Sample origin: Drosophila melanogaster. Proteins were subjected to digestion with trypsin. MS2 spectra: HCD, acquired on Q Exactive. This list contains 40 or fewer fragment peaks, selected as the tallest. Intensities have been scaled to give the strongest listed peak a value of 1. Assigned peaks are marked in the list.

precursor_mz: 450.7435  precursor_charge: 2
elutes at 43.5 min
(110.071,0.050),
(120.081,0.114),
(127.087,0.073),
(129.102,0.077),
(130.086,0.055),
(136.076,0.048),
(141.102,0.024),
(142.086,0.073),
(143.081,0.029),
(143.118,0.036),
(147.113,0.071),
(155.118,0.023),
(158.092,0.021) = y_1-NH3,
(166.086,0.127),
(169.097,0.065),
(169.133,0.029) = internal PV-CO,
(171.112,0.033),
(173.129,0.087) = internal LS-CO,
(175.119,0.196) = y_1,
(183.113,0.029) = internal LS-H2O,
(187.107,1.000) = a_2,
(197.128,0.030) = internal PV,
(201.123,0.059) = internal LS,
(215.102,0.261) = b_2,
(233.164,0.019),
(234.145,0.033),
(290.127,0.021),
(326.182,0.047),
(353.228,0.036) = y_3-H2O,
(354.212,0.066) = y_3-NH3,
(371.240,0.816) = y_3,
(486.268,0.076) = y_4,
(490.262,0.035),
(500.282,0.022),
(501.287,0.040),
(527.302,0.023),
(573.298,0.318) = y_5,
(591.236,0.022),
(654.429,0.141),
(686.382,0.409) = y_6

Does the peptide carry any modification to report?
Negative.

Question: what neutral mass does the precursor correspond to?
899.472 Da, where the mass equals 2 times (m/z − 1.00728).

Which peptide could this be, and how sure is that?
DVLSDPVR, confident

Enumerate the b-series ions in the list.
b2.

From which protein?
ATP-dependent RNA helicase DDX42 (DmRH27, Q9VTC1), residues 467 to 474.

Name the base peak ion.
m/z 187.107: a_2, the first 2 residues (DV), charge 1+, minus CO.

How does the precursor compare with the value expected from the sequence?
By calculation the m/z is 450.7429, which means an error of +1.3 ppm.